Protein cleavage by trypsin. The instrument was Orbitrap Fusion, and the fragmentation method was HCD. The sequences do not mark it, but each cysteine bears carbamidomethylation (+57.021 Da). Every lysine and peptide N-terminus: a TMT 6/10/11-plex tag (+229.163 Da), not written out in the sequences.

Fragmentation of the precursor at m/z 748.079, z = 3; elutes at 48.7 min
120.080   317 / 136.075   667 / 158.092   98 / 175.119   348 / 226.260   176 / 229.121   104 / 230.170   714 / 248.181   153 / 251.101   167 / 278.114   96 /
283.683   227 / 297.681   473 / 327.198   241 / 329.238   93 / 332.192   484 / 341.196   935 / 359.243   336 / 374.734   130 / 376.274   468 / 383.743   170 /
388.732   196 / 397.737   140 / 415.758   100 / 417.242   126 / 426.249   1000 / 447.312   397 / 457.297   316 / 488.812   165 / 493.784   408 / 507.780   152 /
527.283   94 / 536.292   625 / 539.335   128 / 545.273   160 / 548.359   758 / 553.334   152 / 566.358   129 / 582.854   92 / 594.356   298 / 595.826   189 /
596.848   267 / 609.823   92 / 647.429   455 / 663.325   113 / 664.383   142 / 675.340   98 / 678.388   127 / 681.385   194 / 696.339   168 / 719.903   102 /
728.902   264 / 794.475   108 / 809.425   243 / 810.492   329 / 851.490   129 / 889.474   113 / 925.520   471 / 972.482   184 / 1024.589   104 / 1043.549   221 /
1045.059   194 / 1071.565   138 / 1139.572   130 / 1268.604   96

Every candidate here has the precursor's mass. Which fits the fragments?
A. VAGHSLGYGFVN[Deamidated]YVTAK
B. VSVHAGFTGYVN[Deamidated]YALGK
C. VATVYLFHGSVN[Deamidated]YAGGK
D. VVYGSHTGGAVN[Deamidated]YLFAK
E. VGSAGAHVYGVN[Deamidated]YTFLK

The answer is A, VAGHSLGYGFVN[Deamidated]YVTAK. Matched ions (b and y): 21 for A, 2 for B, 2 for C, 3 for D and 4 for E.

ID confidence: high, 99%
Assignments:
120.080	F immonium
136.075	Y immonium
230.170	tag ion
278.114	internal GYG
297.681	b4^2
329.238	b1
332.192	b5-18^2
341.196	b5^2
376.274	y1
388.732	b6-18^2
397.737	b6^2
417.242	b7-18^2
426.249	b7^2
447.312	y2
457.297	b3
507.780	b8^2
527.283	b9-18^2
536.292	b9^2
548.359	y3
566.358	a4
594.356	b4
609.823	b10^2
647.429	y4
681.385	b5
794.475	b6
810.492	y5
851.490	b7
925.520	y6
1024.589	y7
1071.565	b9